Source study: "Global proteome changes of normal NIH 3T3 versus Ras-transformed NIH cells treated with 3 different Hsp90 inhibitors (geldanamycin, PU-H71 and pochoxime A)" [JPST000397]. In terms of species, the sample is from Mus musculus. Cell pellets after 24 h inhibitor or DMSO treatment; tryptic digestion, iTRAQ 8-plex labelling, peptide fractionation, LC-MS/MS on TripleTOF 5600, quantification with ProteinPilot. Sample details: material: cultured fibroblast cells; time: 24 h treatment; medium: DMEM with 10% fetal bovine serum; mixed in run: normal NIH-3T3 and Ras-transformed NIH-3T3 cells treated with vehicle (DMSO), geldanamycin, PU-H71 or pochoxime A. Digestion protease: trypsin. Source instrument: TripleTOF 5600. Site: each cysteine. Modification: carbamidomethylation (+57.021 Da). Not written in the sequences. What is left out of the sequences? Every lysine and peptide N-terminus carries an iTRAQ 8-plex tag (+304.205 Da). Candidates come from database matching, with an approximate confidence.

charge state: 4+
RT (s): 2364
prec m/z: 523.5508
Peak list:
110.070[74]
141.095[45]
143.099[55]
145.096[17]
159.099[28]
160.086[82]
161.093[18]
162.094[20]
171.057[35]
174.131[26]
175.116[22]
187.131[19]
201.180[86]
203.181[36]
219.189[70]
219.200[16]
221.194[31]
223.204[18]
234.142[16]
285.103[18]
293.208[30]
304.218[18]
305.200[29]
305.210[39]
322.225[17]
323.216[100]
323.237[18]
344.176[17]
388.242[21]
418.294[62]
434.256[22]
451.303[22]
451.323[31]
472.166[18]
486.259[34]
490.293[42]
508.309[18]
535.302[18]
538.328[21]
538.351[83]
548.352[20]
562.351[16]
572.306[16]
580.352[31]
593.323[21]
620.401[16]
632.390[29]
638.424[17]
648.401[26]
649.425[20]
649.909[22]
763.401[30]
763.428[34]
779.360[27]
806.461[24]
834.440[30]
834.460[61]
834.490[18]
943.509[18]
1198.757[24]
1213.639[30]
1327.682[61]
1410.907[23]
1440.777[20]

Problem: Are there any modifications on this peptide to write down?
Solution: No, there is none to report.

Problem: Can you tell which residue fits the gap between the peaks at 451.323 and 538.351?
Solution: gap=87.028; residue=serine (S); residue mass=87.032

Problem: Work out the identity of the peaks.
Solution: 451.323 = y1, 538.351 = y2, 535.302 = b2, 763.401 = b4, 834.460 = b5, 486.259 = b6++, 1213.639 = b8, 1327.682 = b9, 1440.777 = b10, 620.401 = a3, 806.461 = a5, 110.070 = Imm-H

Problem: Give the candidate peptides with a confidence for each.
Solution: TELDAHLENLLSK 98%

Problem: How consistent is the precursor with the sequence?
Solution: The m/z should be 523.5531 in theory, so the error is -4.4 ppm.

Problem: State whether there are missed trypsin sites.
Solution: No missed sites.

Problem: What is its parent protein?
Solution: Endophilin-B1 (Sh3glb1, Q9JK48), residues 36 to 48.